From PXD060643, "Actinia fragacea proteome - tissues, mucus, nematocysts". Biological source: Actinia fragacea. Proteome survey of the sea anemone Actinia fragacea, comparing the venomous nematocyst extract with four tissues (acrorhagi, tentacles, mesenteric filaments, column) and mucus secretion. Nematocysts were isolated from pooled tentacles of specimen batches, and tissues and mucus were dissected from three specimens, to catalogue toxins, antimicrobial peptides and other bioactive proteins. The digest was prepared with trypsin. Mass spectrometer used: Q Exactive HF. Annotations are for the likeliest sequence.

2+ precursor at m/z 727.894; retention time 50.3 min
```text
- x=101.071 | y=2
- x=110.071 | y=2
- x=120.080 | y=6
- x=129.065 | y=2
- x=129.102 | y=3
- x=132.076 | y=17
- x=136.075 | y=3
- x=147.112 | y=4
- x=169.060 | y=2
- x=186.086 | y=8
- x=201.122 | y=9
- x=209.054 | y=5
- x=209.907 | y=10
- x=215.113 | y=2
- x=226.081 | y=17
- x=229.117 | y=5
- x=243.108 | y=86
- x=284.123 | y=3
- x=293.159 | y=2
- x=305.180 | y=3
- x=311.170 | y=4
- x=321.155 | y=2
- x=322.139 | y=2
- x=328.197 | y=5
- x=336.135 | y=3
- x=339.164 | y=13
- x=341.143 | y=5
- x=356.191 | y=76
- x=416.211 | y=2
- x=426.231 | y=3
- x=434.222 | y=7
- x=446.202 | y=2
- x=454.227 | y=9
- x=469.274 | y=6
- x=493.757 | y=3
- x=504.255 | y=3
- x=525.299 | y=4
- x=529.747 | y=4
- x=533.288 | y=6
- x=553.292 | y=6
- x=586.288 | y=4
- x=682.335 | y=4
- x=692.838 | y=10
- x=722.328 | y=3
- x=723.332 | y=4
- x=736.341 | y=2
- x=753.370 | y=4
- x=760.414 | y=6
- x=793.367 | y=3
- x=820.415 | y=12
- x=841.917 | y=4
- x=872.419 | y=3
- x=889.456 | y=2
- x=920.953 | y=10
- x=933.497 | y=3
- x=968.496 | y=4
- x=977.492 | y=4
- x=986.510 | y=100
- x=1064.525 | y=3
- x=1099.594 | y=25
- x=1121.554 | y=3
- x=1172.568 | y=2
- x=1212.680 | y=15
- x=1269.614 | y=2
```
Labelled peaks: 147.112 is y1; 305.180 is y3; 434.222 is y4; 533.288 is y5; 760.414 is y7; 889.456 is y8; 986.510 is y9; 493.757 is y9++; 1099.594 is y10; 1212.680 is y11; 243.108 is b2; 356.191 is b3; 469.274 is b4; 129.102 is y1-H2O; 416.211 is y4-H2O; 968.496 is y9-H2O; 226.081 is b2-NH3; 339.164 is b3-NH3; 215.113 is a2; 328.197 is a3; 201.122 is int(VE-CO); 229.117 is int(VE); 341.143 is int(PEN); 454.227 is int(LPEN); 553.292 is int(PENLV); 682.335 is int(PENLVE); 101.071 is immonium Q
Peptide call: NQLLPENLVEASK
Certainty: firm, 99%
Chemical formula: C63H107N17O22 | Share of listed intensity explained: 72% | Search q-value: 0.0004 | Protein match: S-formylglutathione hydrolase (LOC116303122, A0A6P8IPS6) | Measured neutral mass: 1453.773 Da | Termini: one end was not made by the enzyme | Order not shown by the fragments: N1-Q2, N7-L8, A11-S12